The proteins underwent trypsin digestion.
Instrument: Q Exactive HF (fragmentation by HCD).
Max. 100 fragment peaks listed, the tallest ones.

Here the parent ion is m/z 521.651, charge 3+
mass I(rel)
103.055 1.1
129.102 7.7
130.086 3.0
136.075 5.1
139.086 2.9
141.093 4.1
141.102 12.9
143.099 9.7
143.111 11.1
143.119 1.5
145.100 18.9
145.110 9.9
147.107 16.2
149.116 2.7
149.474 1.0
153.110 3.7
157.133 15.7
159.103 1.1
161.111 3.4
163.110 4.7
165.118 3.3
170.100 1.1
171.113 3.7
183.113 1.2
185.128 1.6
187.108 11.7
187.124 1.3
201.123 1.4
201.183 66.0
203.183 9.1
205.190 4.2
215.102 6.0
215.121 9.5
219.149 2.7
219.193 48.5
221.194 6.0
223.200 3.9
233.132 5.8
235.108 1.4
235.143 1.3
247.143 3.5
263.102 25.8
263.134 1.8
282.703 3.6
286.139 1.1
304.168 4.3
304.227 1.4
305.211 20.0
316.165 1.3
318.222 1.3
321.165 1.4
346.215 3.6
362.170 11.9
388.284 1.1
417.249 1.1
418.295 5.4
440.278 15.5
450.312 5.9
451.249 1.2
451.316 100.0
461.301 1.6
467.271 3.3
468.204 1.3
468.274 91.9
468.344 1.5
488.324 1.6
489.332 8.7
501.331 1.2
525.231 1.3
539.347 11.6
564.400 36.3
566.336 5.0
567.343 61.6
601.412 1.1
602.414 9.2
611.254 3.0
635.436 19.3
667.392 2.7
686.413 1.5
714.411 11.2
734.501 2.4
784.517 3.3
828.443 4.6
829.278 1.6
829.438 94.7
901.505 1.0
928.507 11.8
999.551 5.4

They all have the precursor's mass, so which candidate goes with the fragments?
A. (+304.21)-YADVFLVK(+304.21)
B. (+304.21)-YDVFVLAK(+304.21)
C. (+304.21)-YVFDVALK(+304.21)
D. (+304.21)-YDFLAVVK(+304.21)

It's C: (+304.21)-YVFDVALK(+304.21). The number of matched b and y ions is 2 for A, 7 for B, 12 for C and 2 for D.

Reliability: 99%
Peaks accounted for: 451.316 (y1) | 829.438 (b4) | 468.274 (b1) | 567.343 (b2) | 564.400 (y2) | 263.102 (internal FD) | 305.211 (intact tag) | 635.436 (y3) | 157.133 (internal AL-CO) | 440.278 (a1) | 362.170 (internal VFD) | 928.507 (b5) | 187.108 (internal DV-CO) | 539.347 (a2) | 714.411 (b3) | 215.102 (internal DV) | 999.551 (b6) | 136.075 (imm(Y)) | 171.113 (internal VA) | 282.703 (y2++) | 247.143 (internal VF) | 219.149 (internal VF-CO) | 734.501 (y4) | 185.128 (internal AL) | 686.413 (a3) | 235.108 (internal FD-CO) | 318.222 (y3++) | 286.139 (internal DVA)